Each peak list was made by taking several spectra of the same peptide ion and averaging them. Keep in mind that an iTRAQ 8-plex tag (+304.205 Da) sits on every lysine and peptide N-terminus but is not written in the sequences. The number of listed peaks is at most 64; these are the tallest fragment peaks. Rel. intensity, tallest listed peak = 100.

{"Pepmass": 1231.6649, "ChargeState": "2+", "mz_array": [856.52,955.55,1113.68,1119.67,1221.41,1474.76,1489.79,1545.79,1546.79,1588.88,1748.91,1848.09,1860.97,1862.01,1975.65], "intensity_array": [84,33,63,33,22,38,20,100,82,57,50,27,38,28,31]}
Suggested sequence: AILISDAMETGTVQINSAPAR
Estimated probability: 90%
Modified residues: only the fixed ones | Molecular formula: C98[13C]7H180N29[15N]O35S | Share of listed intensity explained: 85% | Backbone bonds with an ion: 8 of 20 | Taxon: Arabidopsis thaliana | Order taken from the database: A1-L3, I4-D6, E9-T10, G11-T12, Q14-I15, N16-R21
Peak assignments: {"y(15)": 1545.79, "y(8)": 856.52, "y(15) isotope": 1546.79, "y(11)": 1113.68, "b(13)-H2O": 1588.88, "y(14)": 1474.76, "y(18)": 1860.97, "b(8)": 1119.67, "y(9)": 955.55, "y(18) isotope": 1862.01, "b(15)": 1848.09, "b(12)-H2O": 1489.79}

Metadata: Sample origin: Arabidopsis thaliana. Dissociation method: CID. MS2 resolution: low (0.5 m/z tolerance).